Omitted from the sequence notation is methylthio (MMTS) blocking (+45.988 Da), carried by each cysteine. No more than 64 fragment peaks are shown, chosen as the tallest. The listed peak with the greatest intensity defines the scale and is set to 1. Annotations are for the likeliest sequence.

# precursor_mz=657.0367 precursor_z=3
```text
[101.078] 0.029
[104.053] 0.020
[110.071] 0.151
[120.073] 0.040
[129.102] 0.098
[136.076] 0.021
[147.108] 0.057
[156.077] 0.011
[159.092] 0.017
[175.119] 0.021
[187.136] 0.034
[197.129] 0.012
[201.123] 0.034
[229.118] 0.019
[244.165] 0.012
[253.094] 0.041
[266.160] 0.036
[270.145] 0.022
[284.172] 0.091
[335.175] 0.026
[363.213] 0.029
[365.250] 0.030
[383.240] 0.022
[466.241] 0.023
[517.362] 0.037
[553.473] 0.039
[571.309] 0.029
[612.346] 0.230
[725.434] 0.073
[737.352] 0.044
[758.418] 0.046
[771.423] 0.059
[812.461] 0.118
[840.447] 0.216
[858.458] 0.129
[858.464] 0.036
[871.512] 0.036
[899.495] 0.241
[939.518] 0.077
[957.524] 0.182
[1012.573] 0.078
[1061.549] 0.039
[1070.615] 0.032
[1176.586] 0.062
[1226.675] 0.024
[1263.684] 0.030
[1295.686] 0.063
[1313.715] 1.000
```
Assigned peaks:
899.495 → y9
612.346 → y6
840.447 → b8-H2O
957.524 → b9
110.071 → Imm-H
858.458 → b8
812.461 → y8
129.102 → y1-H2O
284.172 → y2
1012.573 → y10
939.518 → b9-H2O
725.434 → y7
771.423 → b7
266.160 → y2-H2O
201.123 → int SL
1070.615 → b10
571.309 → b5
383.240 → y3
229.118 → int DI
Peptide call: KVDIDSLSVLSSLGATVHK (prob. 99%)
Mods: none | Theoretical neutral mass: 1968.0892 Da | Mass error: -0.4 ppm | Intensity explained: 50% | Bond coverage: 10 of 18 | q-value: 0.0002 | Protein match: Adenylosuccinate lyase (AOXY_G33933, A0AAD8CH23) | Protein positions: 251-269 | Order not shown by the fragments: K1-D5, S6-L7, G14-T16, H18-K19

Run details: The sample comes from Acipenser baerii. Digestion of the proteins employed trypsin. Mass spectrometer used: Orbitrap Exploris 480.